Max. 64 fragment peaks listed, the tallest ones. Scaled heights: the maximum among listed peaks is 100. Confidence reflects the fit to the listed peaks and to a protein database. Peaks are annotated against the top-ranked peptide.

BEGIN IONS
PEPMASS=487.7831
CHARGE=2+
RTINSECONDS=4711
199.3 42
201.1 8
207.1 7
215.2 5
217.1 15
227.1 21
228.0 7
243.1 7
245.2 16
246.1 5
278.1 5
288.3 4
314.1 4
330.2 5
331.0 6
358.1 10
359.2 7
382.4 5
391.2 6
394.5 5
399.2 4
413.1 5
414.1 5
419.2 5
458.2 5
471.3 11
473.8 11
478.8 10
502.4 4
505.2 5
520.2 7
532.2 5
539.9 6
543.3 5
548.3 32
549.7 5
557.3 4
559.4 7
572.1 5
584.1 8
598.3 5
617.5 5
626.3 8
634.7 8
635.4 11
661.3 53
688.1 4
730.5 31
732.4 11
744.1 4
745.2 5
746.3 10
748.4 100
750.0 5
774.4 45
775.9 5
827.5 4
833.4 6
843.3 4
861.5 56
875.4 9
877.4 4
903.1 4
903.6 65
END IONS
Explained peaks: a2 (199.3), b2 (227.1), y2 (278.1), y3 (391.2), precursor-H2O^2 (478.8), y4 (520.2), y5 (635.4), y6 (748.4), y7 (861.5)
Assignment: ILLDELMK (prob. 99%)
Explained intensity: 32%
Bonds covered: 6 of 7
Organism: Mus musculus
Observed mass: 973.552 Da
Residues the ladder does not order: M7-K8

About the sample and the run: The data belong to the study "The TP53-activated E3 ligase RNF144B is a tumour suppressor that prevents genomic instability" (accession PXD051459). This one is from Mus musculus. Sample conditions: material: oncogene-expressing (E1A, HRas G12V) mouse embryonic fibroblasts; genotype: control shRNA (Renilla); medium: DMEM with 10% FBS. Proteins were cut into peptides with trypsin. Mass spectrometer: Orbitrap Eclipse. Fragmentation method: HCD. Fragment m/z values are accurate only to about 0.5.